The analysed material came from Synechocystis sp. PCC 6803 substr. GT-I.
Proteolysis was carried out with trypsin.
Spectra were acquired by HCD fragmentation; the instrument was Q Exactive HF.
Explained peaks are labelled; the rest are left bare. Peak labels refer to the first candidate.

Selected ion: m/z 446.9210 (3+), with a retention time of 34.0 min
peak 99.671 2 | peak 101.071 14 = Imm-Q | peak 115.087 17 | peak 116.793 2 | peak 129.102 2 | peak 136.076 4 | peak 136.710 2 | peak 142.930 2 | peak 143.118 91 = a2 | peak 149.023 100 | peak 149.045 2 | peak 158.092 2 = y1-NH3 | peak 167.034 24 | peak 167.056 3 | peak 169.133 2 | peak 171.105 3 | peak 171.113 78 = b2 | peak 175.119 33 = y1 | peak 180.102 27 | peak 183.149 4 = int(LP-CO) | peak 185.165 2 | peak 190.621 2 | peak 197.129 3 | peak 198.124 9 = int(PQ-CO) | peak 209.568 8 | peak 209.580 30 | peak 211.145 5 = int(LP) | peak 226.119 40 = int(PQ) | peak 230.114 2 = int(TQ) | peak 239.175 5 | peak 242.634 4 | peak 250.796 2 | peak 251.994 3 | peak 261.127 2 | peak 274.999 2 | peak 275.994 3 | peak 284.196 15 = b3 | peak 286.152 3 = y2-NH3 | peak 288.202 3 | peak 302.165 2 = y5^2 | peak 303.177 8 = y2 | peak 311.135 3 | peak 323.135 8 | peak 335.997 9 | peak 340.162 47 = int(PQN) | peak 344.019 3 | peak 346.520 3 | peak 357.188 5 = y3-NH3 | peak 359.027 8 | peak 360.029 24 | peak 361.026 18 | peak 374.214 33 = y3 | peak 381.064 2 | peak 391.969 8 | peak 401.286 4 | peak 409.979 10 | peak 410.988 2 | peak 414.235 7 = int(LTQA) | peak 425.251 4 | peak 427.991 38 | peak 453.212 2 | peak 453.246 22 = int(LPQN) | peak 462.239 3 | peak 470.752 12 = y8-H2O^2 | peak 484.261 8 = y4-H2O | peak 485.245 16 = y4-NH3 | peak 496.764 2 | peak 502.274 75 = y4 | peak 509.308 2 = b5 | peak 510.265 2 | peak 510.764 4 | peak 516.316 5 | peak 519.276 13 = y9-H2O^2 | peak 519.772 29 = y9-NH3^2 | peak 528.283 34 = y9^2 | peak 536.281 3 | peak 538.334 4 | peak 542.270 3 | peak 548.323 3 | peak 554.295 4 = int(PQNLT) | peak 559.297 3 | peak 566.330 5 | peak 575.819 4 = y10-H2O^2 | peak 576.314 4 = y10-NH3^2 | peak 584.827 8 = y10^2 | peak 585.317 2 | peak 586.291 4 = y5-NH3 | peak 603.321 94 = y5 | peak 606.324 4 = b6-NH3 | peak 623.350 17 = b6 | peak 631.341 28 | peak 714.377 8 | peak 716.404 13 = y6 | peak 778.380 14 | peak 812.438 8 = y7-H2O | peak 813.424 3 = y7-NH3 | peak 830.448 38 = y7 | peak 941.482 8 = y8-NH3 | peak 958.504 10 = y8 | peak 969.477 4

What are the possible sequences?
  AVLPQNLTQAQR: 0.99
Apparently also in the isolation window: LM[+15.9949]DDIIR (2+), giving b2 at 261.127 | y2 at 288.202 | y3 at 401.286 | y4 at 516.316 | y5 at 631.341 | y6 at 778.380